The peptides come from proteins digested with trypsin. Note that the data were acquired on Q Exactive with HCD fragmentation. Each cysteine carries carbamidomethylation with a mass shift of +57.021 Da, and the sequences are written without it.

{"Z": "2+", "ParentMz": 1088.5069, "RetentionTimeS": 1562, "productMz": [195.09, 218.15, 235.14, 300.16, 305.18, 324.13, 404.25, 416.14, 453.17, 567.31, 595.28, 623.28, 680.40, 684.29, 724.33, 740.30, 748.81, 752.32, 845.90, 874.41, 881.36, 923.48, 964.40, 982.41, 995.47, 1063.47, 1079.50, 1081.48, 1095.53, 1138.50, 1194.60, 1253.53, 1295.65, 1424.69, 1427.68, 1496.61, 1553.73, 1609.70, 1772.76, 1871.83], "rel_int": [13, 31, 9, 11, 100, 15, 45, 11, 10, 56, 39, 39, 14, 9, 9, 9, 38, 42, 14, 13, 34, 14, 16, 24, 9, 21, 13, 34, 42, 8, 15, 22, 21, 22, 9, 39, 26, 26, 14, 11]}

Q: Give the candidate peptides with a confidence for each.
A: ADLEGHEETVGDNEIYVSAK
Match confidence: 0.99
Alternatives: -

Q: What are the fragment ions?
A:
| m/z | ion |
|---|---|
| 218.15 | y2 |
| 305.18 | y3 |
| 404.25 | y4 |
| 567.31 | y5 |
| 680.40 | y6 |
| 923.48 | y8 |
| 1095.53 | y10 |
| 1194.60 | y11 |
| 1295.65 | y12 |
| 1424.69 | y13 |
| 1553.73 | y14 |
| 845.90 | y15++ |
| 874.41 | y16++ |
| 995.47 | y18++ |
| 300.16 | b3 |
| 623.28 | b6 |
| 752.32 | b7 |
| 881.36 | b8 |
| 982.41 | b9 |
| 1081.48 | b10 |
| 1138.50 | b11 |
| 1253.53 | b12 |
| 684.29 | b13++ |
| 1496.61 | b14 |
| 748.81 | b14++ |
| 1609.70 | b15 |
| 1772.76 | b16 |
| 1871.83 | b17 |
| 964.40 | b9-H2O |
| 1063.47 | b10-H2O |
| 740.30 | b14-NH3++ |
| 595.28 | a6 |
| 724.33 | a7 |
| 1079.50 | parent-H2O++ |
| 195.09 | internal GH |
| 324.13 | internal EGH |
| 416.14 | internal GDNE |
| 453.17 | internal EGHE |

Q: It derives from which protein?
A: Small GTP-binding protein (Cthe_0042, A3DBF4, Acetivibrio thermocellus), residues 129 to 148.